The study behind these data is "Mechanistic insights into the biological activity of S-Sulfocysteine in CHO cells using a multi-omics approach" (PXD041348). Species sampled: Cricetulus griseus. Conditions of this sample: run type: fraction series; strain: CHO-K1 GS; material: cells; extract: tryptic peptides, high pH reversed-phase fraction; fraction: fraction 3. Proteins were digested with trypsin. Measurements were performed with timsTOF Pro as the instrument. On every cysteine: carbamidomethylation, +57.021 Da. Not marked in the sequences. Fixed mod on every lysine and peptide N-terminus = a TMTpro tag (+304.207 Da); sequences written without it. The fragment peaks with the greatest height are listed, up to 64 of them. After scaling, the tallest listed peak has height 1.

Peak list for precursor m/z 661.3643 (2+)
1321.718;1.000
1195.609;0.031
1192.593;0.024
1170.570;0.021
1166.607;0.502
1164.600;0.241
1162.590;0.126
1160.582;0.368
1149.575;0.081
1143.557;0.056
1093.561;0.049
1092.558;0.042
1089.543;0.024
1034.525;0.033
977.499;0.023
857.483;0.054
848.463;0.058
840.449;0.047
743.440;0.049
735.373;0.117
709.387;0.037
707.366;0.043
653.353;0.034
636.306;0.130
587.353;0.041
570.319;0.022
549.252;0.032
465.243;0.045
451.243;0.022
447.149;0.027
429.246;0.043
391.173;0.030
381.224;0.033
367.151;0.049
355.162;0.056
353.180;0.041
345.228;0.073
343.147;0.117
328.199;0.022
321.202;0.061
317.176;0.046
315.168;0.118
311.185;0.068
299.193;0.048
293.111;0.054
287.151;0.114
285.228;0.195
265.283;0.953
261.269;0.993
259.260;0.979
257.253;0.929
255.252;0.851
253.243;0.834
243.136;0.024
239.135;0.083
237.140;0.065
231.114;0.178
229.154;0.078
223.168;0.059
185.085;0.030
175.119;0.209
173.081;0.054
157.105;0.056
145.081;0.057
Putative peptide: CNGVLEGIR
Conf.: high
PTMs: only the fixed ones
Share of listed intensity explained: 18%
Backbone bonds with an ion: 8 of 8
Residues the ladder does not order: none
Fragment ions: {"y(1)": 175.119, "y(3)-NH3": 328.199, "y(3)": 345.228, "y(8)(2+)": 429.246, "b(1)": 465.243, "y(5)-NH3": 570.319, "y(5)": 587.353, "b(3)": 636.306, "b(4)": 735.373, "y(7)": 743.440, "y(8)-NH3": 840.449, "b(5)": 848.463, "y(8)": 857.483, "b(6)": 977.499, "b(7)": 1034.525, "prec": 1321.718}